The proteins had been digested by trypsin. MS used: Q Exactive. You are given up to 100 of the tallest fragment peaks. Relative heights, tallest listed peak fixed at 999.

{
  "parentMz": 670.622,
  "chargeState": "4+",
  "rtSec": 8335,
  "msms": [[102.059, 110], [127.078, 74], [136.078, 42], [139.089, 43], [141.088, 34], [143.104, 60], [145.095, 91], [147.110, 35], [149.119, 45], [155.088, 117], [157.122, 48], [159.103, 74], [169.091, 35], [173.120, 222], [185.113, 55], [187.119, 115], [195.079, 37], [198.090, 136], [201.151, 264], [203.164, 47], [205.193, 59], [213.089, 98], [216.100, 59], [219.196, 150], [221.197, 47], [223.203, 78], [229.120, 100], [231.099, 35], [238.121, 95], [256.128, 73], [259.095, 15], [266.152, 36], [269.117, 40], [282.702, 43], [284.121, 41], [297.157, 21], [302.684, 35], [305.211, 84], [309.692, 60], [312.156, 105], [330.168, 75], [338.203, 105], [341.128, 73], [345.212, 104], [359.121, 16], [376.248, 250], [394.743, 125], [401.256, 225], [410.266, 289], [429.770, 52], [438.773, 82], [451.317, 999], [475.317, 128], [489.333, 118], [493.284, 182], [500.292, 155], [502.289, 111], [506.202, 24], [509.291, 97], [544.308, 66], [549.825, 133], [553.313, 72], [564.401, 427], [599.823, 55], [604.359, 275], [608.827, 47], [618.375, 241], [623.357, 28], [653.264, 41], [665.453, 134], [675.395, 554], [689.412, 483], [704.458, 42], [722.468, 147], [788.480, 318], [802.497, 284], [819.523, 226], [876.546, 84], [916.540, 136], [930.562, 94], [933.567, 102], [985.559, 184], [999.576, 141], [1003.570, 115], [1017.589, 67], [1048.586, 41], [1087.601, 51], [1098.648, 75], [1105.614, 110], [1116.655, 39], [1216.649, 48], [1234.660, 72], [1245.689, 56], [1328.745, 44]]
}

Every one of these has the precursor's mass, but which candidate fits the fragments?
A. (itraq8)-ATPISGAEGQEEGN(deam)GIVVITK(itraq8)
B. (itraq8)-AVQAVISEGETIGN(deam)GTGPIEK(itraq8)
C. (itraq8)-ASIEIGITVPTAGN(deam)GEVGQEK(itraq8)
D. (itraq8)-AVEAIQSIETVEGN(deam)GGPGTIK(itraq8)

D

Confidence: very high
Fragment assignments:
451.317 → y1
564.401 → y2
282.702 → y2++
665.453 → y3
722.468 → y4
819.523 → y5
410.266 → y5++
876.546 → y6
438.773 → y6++
933.567 → y7
1048.586 → y8
1105.614 → y9
553.313 → y9++
1234.660 → y10
376.248 → b1
475.317 → b2
604.359 → b3
675.395 → b4
788.480 → b5
916.540 → b6
1003.570 → b7
1116.655 → b8
1245.689 → b9
704.458 → y4-H2O
802.497 → y5-NH3
401.256 → y5-H2O++
429.770 → y6-H2O++
1087.601 → y9-H2O
544.308 → y9-H2O++
1216.649 → y10-H2O
608.827 → y10-H2O++
985.559 → b7-H2O
1098.648 → b8-H2O
1328.745 → b10-H2O
229.120 → int VE
231.099 → int ET
256.128 → int PGT
312.156 → int SIE-H2O
330.168 → int SIE
359.121 → int EGN(deam)G
305.211 → whole tag